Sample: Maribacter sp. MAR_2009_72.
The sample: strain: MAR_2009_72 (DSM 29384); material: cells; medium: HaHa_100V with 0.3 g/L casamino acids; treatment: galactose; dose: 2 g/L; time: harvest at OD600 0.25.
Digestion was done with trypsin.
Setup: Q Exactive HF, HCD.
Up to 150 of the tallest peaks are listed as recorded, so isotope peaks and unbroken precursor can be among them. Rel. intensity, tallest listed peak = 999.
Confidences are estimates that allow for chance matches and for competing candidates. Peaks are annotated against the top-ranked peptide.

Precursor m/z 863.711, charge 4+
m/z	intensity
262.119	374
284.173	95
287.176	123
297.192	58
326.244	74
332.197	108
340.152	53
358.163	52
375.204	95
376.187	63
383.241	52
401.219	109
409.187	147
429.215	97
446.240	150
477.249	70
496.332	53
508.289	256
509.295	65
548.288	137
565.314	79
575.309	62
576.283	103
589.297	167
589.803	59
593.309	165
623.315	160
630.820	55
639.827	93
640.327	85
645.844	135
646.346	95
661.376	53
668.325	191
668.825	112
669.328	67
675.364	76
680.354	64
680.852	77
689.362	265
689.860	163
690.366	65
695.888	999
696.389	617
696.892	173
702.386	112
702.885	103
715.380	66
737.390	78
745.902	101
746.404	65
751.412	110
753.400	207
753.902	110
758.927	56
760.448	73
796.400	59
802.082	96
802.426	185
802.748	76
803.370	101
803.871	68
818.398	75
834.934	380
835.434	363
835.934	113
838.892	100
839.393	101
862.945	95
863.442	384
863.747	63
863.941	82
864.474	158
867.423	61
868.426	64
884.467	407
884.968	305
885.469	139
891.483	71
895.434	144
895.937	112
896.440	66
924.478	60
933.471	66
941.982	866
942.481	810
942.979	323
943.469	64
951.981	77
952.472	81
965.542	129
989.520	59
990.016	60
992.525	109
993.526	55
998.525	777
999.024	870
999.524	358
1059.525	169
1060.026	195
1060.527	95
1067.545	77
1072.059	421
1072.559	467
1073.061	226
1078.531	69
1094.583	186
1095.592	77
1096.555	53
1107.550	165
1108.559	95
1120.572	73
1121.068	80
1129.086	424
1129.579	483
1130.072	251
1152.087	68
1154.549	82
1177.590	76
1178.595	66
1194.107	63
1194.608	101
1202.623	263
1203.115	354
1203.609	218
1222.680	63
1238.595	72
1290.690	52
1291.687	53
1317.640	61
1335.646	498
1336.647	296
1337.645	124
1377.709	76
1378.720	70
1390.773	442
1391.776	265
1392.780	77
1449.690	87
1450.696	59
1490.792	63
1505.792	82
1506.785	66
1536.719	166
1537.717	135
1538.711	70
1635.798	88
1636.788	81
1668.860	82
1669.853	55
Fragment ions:
ion	m/z
y2	284.173
VII internal	326.244
y3	383.241
y7++	446.240
y4	496.332
b12-H2O++	630.820
b12++	639.827
b12++ M+1	640.327
y11++	668.325
y11++ M+1	668.825
y11++ M+2	669.328
b13-H2O++	680.354
b13-NH3++	680.852
b13++	689.362
b13++ M+1	689.860
b13++ M+2	690.366
b14-NH3++	737.390
b14++	745.902
b14++ M+1	746.404
y14++	818.398
y7	891.483
y16++	924.478
y8	992.525
y8 M+1	993.526
b10	1067.545
y9	1107.550
y9 M+1	1108.559
y10	1238.595
y11-H2O	1317.640
y11	1335.646
y11 M+1	1336.647
y11 M+2	1337.645
b13	1377.709
b13 M+1	1378.720
y12	1449.690
y12 M+1	1450.696
b14	1490.792
y13	1536.719
y13 M+1	1537.717
y13 M+2	1538.711
y14	1635.798
y14 M+1	1636.788
Top candidate: TVSSNLLQHSPNVIIIVVSNPMDTMTYLVHK picked at isotope +1 0.90
Modifications: none
Monoisotopic mass: 3449.8051 Da
Explained intensity: 19%
Measured neutral mass: 3450.815 Da (M+1 peak)